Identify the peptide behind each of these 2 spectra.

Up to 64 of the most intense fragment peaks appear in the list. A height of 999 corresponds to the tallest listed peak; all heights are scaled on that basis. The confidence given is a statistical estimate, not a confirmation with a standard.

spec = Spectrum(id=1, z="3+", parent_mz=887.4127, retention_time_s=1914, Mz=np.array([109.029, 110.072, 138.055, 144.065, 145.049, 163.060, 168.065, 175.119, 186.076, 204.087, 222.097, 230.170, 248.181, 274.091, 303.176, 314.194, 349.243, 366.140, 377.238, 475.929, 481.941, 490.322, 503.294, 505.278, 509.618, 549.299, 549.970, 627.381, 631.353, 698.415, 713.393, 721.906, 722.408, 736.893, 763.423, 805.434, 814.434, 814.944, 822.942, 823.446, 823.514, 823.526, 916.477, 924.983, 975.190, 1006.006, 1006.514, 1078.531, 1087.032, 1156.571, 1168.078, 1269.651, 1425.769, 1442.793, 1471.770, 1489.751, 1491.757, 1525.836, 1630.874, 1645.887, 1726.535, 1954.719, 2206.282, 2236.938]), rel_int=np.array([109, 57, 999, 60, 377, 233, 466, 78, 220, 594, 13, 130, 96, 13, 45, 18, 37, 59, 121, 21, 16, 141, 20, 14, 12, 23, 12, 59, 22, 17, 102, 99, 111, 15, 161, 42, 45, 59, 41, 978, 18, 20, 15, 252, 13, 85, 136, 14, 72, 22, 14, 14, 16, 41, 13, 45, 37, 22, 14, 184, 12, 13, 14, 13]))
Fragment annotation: 175.119 (y1) | 303.176 (y3) | 503.294 (y5) | 631.353 (y6) | 377.238 (b1) | 490.322 (b2) | 627.381 (b3) | 314.194 (b3²⁺) | 698.415 (b4) | 505.278 (b7-H2O²⁺) | 349.243 (a1) | 138.055 (HexNAc fragment) | 144.065 (HexNAc fragment) | 168.065 (HexNAc-2H2O) | 186.076 (HexNAc-H2O) | 204.087 (HexNAc) | 366.140 (HexHexNAc) | 549.299 (Y1³⁺) | 721.906 (Y0²⁺) | 823.446 (Y1²⁺) | 924.983 (Y2²⁺) | 1006.006 (Y3²⁺) | 1087.032 (Y4²⁺) | 1442.793 (Y0) | 1645.887 (Y1) | 110.072 (H immonium) | 230.170 (cleaved tag) | 722.408 (Y0²⁺+i) | 1006.514 (Y3²⁺+i)
Putative peptide: [TMT6plex]-FLHAN[Glycan:HexNAc2Hex5]QSLGAR via the M+1 peak 0.90

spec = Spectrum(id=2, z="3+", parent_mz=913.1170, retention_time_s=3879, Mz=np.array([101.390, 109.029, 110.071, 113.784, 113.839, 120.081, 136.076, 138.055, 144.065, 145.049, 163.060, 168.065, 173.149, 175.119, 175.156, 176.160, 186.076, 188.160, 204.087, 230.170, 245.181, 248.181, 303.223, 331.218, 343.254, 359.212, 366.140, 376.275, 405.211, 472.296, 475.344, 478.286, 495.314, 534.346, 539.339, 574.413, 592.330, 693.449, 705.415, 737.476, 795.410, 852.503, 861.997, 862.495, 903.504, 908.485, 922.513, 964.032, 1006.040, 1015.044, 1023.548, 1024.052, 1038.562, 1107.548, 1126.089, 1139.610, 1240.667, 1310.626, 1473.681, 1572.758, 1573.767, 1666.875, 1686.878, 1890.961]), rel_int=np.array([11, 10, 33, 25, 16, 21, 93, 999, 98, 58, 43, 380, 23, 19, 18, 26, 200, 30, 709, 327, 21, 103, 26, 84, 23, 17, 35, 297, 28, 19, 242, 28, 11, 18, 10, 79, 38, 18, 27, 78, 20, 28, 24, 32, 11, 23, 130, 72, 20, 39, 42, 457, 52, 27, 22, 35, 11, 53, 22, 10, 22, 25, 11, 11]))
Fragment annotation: 376.275 (y1) | 475.344 (y2) | 574.413 (y3) | 737.476 (y4) | 852.503 (y5) | 1038.562 (y7) | 1139.610 (y8) | 331.218 (b1) | 478.286 (b2) | 592.330 (b3) | 705.415 (b4) | 1107.548 (b8) | 303.223 (a1) | 138.055 (HexNAc fragment) | 144.065 (HexNAc fragment) | 168.065 (HexNAc-2H2O) | 186.076 (HexNAc-H2O) | 204.087 (HexNAc) | 366.140 (HexHexNAc) | 922.513 (Y0²⁺) | 1024.052 (Y1²⁺) | 120.081 (F immonium) | 136.076 (Y immonium) | 230.170 (cleaved tag)
Putative peptide: [TMT6plex]-TFN[Glycan:HexNAc2Hex3]LTGEDYVVK[TMT6plex] via the M+1 peak 0.90

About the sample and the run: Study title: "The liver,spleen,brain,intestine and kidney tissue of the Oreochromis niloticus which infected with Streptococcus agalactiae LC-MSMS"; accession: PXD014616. Taxon: Oreochromis niloticus niloticus. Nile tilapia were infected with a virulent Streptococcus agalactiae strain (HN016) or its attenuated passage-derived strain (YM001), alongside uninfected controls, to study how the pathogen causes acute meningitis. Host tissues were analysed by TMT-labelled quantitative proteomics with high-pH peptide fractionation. Tissue lysis in urea/SDS, reduction, alkylation, trypsin digestion, TMT labelling, pooling, high-pH reversed-phase fractionation, then nanoLC C18 with Q Exactive MS/MS (m/z 350-1300). Sample details: fraction: 10. Proteolysis was carried out with trypsin. Tandem mass spectra were obtained on Q Exactive by means of HCD fragmentation.